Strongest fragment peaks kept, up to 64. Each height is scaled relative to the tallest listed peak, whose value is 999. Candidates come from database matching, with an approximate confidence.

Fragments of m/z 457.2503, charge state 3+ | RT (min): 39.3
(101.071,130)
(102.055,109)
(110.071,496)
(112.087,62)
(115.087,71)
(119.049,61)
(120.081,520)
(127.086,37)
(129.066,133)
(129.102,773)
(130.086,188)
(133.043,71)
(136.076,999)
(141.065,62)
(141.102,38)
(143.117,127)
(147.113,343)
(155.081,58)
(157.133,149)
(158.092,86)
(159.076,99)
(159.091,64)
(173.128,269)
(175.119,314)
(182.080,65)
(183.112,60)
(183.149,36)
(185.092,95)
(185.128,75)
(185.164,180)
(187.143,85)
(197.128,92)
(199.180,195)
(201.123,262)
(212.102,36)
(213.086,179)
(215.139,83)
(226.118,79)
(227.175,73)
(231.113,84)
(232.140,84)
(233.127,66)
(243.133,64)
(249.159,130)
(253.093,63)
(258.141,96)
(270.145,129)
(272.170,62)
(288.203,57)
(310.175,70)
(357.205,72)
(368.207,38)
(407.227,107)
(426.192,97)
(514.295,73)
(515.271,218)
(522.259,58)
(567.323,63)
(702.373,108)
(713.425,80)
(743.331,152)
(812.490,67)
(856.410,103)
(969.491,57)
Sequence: LSSLIIGEHDGTK - highly likely, 90%
Modifications: none
Theoretical neutral mass: 1368.7249 Da
Intensity explained: 32%
Bond coverage: 5 of 12
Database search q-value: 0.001
Protein: Electron transfer flavoprotein alpha/beta-subunit N-terminal domain-containing protein (PANT1444_LOCUS16932, A0A7S0F3M5)
Protein positions: 29-41
Measured neutral mass: 1368.729 Da
Peak identities: E immonium 102.06, H immonium 110.07, y1-H2O+ 129.10, y1-NH3+ 130.09, y1+ 147.11, a2+ 173.13, b2-H2O+ 183.11, b2+ 201.12, b3-H2O+ 270.15, y7+ 743.33, y8+ 856.41, y9+ 969.49

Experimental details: The sample derives from Phaeocystis antarctica. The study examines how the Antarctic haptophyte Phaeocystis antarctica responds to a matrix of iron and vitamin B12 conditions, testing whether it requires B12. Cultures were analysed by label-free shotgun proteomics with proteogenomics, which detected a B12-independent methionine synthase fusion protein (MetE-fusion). Cleavage enzyme: trypsin. These spectra were measured on Q Exactive.